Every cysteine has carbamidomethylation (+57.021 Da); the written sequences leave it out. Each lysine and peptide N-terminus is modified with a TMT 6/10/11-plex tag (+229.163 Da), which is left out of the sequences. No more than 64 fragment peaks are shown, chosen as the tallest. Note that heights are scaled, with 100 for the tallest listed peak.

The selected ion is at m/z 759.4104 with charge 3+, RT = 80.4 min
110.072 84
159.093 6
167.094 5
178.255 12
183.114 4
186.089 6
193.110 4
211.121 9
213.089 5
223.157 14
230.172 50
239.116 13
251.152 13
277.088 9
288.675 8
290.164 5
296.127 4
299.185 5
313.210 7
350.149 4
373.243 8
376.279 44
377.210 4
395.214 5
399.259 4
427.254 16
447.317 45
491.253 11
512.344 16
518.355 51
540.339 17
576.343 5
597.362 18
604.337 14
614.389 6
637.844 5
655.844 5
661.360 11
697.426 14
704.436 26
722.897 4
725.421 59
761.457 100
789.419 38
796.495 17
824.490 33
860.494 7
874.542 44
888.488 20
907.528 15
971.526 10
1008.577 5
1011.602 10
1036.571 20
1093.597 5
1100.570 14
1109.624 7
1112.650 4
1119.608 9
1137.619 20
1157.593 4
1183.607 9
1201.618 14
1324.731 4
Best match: M(+15.99)NIGQVM(+15.99)ETHLGWAAK
Conf.: 99%
Mods: oxidation on M1 and oxidation on M7
Molecular formula: C94[13C]8H164N24[15N]2O28S2
Calculated monoisotopic mass: 2275.1859 Da
Intensity explained: 77%
Backbone bonds with an ion: 14 of 15
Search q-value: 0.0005
Protein: DNA-directed RNA polymerase subunit beta (rpoB, B8G1V8)
Position in protein: 868-883
Taxon: Desulfitobacterium hafniense
Neutral mass: 2275.209 Da
Identified fragments: 376.279 [y1] | 447.317 [y2] | 518.355 [y3] | 704.436 [y4] | 761.457 [y5] | 874.542 [y6] | 1011.602 [y7] | 1112.650 [y8] | 377.210 [b1] | 491.253 [b2] | 604.337 [b3] | 661.360 [b4] | 789.419 [b5] | 888.488 [b6] | 1324.731 [y10-CH4SO] | 427.254 [b2-CH4SO] | 540.339 [b3-CH4SO] | 597.362 [b4-CH4SO] | 725.421 [b5-CH4SO] | 824.490 [b6-CH4SO] | 971.526 [b7-CH4SO] | 1100.570 [b8-CH4SO] | 1201.618 [b9-CH4SO] | 576.343 [a3] | 860.494 [a6] | 186.089 [internal-GQ] | 211.121 [internal-TH-CO] | 223.157 [internal-HL-CO] | 239.116 [internal-TH] | 251.152 [internal-HL] | 277.088 [internal-M(+15.99)E] | 110.072 [immonium H] | 159.093 [immonium W] | 230.172 [intact tag]

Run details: Origin (species): Desulfitobacterium hafniense DCB-2. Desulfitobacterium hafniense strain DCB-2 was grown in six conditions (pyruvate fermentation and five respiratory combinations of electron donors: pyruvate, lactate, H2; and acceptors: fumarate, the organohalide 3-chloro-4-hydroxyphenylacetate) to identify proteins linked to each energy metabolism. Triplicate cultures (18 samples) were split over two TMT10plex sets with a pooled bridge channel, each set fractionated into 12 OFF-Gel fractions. Recorded for this sample: strain: DCB-2; material: cells; extract: OFF-Gel peptide fraction; fraction: 09. Protease: trypsin. MS/MS on Orbitrap Fusion Lumos, fragmentation by HCD.